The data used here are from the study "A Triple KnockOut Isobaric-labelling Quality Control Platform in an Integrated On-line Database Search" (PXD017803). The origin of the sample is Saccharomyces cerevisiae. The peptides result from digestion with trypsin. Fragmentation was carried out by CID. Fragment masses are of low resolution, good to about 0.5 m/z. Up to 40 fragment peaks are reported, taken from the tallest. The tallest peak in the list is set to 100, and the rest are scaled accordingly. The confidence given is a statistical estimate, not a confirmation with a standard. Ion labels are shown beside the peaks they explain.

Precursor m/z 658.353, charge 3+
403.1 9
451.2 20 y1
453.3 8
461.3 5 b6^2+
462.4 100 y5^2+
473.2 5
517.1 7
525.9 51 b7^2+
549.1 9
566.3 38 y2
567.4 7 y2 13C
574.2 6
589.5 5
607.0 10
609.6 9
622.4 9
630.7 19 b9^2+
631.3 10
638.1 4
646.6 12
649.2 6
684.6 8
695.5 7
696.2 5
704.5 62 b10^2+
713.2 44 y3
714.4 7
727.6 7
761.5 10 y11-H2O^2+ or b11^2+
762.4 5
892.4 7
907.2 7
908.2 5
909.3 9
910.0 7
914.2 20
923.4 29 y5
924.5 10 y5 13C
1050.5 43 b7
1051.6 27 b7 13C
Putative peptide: [iTRAQ8plex]-EASTNNEPLFDK[iTRAQ8plex] (confidence 0.90)
Calculated monoisotopic mass: 1972.0363 Da | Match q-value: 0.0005 | Protein match: DnaJ-like protein 1 (DJP1, P40564) | Measured neutral mass: 1972.037 Da | Residues the ladder does not order: E1-N6, P8-L9